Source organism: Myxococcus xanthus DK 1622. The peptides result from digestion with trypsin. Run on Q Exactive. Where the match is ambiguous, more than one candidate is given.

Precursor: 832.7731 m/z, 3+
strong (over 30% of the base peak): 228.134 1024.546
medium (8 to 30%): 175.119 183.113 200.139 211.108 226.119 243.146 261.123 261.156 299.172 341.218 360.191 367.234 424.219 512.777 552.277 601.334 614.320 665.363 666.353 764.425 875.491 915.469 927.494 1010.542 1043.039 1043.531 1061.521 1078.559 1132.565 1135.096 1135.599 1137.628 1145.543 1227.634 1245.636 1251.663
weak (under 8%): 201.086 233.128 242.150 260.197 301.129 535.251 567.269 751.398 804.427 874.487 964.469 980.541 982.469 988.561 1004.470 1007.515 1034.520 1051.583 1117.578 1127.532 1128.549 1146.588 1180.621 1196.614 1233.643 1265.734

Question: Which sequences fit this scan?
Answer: INLAEQGYDLNKIPYVIQYNK (confidence 99%)

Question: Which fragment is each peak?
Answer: 200.139 = a(2); 201.086 = int(AE); 211.108 = b(2)-NH3; 228.134 = b(2); 233.128 = int(PY-CO); 243.146 = y(2)-H2O; 261.123 = int(PY); 261.156 = y(2); 341.218 = b(3); 360.191 = int(PYV); 424.219 = y(3); 512.777 = y(8)^2+; 535.251 = y(4)-NH3; 552.277 = y(4); 601.334 = int(PYVIQ); 665.363 = y(5); 764.425 = y(6); 927.494 = y(7); 1004.470 = b(9); 1007.515 = y(8)-NH3; 1024.546 = y(8); 1034.520 = y(17)-NH3^2+; 1043.039 = y(17)^2+; 1078.559 = y(18)^2+; 1135.096 = y(19)^2+; 1135.599 = y(19)^2+ M+1; 1137.628 = y(9); 1265.734 = y(10)
Probable second peptide in the scan: GIAGMHVSAASYVAEATKDYAAALK (3+), giving 242.150 = b(3); 260.197 = y(2); 299.172 = b(4); 567.269 = b(6); 751.398 = y(7); 980.541 = y(9); 1051.583 = y(10); 1145.543 = b(12); 1180.621 = y(11); 1251.663 = y(12)